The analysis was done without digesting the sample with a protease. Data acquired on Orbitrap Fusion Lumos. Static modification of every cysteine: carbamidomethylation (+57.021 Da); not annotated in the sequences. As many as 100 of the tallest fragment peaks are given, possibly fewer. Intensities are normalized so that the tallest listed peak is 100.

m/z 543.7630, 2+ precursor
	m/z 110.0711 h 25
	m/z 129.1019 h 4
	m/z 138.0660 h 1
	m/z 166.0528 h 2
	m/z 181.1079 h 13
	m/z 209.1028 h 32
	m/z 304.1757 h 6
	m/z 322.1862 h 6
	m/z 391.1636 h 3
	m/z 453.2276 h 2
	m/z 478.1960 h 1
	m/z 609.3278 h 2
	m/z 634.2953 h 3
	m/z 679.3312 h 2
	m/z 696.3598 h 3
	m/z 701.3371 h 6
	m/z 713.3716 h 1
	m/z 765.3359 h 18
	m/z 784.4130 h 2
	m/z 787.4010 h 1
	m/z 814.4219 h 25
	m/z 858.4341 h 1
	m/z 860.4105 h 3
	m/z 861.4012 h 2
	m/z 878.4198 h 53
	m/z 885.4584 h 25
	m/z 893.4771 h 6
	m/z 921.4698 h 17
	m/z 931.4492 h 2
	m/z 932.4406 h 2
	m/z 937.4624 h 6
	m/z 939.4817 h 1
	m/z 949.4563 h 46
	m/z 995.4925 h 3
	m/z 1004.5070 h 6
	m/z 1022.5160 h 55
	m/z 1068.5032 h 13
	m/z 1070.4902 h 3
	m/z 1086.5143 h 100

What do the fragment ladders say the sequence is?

With m/z 543.7630 and charge 2+, the precursor has a neutral mass of 1085.511 Da.

y series (read from the C-terminus; start 19.018, water plus a proton):
y1 166.0528: +147.0350 = M(+15.99)
y3 391.1636: +225.1108 = maybe P + Q; order not shown
y4 478.1960: +87.0324 = S
y5 634.2953: +156.0993 = R
y6 765.3359: +131.0406 = M
y7 878.4198: +113.0839 = L/I
y8 949.4563: +71.0365 = A
Difference between MH+ and the last y ion: 137.06 = H

Here is the b series, read from the N-terminus and starting from a proton (1.007):
b2 209.1028: +208.0955 = maybe A + H; order not shown
b3 322.1862: +113.0834 = L/I
b4 453.2276: +131.0414 = M
b5 609.3278: +156.1002 = R
b6 696.3598: +87.0320 = S
b8 921.4698: +225.1100 = maybe P + Q; order not shown
Going from the last b ion to the whole peptide (MH+ minus water): 147.04 = M(+15.99)

Together the steps give HALMRS(225.1100 Da)M(ox), with each open stretch written as its mass. Leu and Ile weigh the same, so both are written L.

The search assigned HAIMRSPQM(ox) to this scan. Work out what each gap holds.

- PQ: calculated 225.111, observed 225.1100
The peptide's calculated mass is 1085.511 Da.

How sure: almost certain, 99%
Peak identities: 166.0528 -> y1, 391.1636 -> y3, 478.1960 -> y4, 634.2953 -> y5, 765.3359 -> y6, 878.4198 -> y7, 949.4563 -> y8, 209.1028 -> b2, 322.1862 -> b3, 453.2276 -> b4, 609.3278 -> b5, 696.3598 -> b6, 921.4698 -> b8, 701.3371 -> y6-CH4SO, 814.4219 -> y7-CH4SO, 860.4105 -> y7-H2O, 861.4012 -> y7-NH3, 885.4584 -> y8-CH4SO, 931.4492 -> y8-H2O, 304.1757 -> b3-H2O, 679.3312 -> b6-NH3, 181.1079 -> a2, 893.4771 -> a8, 1086.5143 -> precursor, 110.0711 -> imm. H